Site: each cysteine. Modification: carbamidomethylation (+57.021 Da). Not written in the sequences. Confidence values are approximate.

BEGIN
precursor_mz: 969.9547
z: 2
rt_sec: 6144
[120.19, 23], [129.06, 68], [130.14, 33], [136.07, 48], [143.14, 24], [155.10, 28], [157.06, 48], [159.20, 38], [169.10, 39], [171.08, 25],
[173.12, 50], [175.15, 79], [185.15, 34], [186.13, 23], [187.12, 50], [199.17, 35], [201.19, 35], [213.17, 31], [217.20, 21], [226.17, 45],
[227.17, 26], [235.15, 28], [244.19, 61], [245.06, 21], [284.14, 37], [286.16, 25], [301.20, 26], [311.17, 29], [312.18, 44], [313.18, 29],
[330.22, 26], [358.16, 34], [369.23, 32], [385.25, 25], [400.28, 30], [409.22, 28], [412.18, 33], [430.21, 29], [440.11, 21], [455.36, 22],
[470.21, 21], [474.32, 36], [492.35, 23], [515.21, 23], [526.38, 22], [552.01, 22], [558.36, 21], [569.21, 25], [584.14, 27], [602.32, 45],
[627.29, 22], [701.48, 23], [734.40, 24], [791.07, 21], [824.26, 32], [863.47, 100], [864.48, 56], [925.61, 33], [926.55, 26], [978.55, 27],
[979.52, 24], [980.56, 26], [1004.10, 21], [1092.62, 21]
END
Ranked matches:
#1 EYHGDVFIDPYEWLR 0.99
PTMs: none | Calculated mass: 1937.8948 Da | Mass error: +0.0 ppm | Bonds covered: 8 of 14 | Source protein: Protease 2 (MSMEG_5839, A0R4H9) | Protein positions: 20-34 | Observed mass: 1937.895 Da
Assignments:
| m/z | ion |
|---|---|
| 120.19 | imm(F) |
| 136.07 | imm(Y) |
| 157.06 | y1-18 |
| 159.20 | imm(W) |
| 175.15 | y1 |
| 412.18 | b3-18 |
| 430.21 | b3 |
| 474.32 | y3 |
| 584.14 | b5-18 |
| 602.32 | b5 |
| 701.48 | b6 |
| 824.26 | y13^2 |
| 863.47 | y6 |
| 864.48 | y6 13C |
| 978.55 | y7 |

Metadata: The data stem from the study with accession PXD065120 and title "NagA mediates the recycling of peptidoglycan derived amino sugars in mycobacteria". Sample from Mycolicibacterium smegmatis. Experimental condition: material: whole cells; medium: Middlebrook 7H9; time: mid-exponential phase (OD600 0.8); genotype: wild type. Protease used: trypsin. Source instrument: Orbitrap Fusion. Fragment masses are of low resolution, good to about 0.5 m/z.